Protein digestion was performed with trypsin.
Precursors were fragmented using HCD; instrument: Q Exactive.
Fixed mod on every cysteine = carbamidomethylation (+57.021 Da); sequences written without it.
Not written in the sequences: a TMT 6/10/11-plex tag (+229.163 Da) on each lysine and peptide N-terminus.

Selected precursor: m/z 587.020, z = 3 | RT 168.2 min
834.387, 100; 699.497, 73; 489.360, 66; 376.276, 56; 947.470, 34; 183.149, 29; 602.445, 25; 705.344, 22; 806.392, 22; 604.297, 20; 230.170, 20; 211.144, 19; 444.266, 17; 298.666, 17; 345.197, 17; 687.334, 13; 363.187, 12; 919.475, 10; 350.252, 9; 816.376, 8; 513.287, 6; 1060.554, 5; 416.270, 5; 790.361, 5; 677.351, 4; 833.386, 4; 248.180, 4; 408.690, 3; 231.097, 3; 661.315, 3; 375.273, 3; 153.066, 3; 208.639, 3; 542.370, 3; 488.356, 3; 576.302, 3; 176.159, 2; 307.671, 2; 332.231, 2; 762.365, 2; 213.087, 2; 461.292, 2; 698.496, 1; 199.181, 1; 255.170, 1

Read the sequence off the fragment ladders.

The precursor ion (m/z 587.020, charge 3+) has a neutral mass of 1758.038 Da.

y ladder, starting at 19.018 for water plus a proton, read from the C-terminus:
y1 376.276: +357.258 = K(+229.16)
y2 489.360: +113.084 = L/I
y3 602.445: +113.085 = L/I
y4 699.497: +97.052 = P
Last y -> MH+ (whole peptide): 1059.55 = a gap, not read here

b ladder, starting at 1.007 for a proton, read from the N-terminus:
b1 345.197: +344.190 = D with the terminal +229.16
b2 444.266: +99.069 = V
b3 604.297: +160.031 = C(+57.02)
b4 705.344: +101.047 = T
b5 834.387: +129.043 = E
b6 947.470: +113.083 = L/I
b7 1060.554: +113.084 = L/I

The peptide comes out as DVCTELLPLIK, calculated mass 1758.037 Da. The mass differences alone cannot distinguish L from I.

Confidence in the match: confident, 99%
Peak labels: 183.149 = internal LP-CO; 211.144 = internal LP; 213.087 = internal TE-H2O; 230.170 = intact tag; 231.097 = internal TE; 345.197 = b(1); 350.252 = y(4)++; 376.276 = y(1); 416.270 = a(2); 444.266 = b(2); 489.360 = y(2); 576.302 = a(3); 602.445 = y(3); 604.297 = b(3); 677.351 = a(4); 687.334 = b(4)-H2O; 699.497 = y(4); 705.344 = b(4); 806.392 = a(5); 816.376 = b(5)-H2O; 834.387 = b(5); 919.475 = a(6); 947.470 = b(6); 1060.554 = b(7)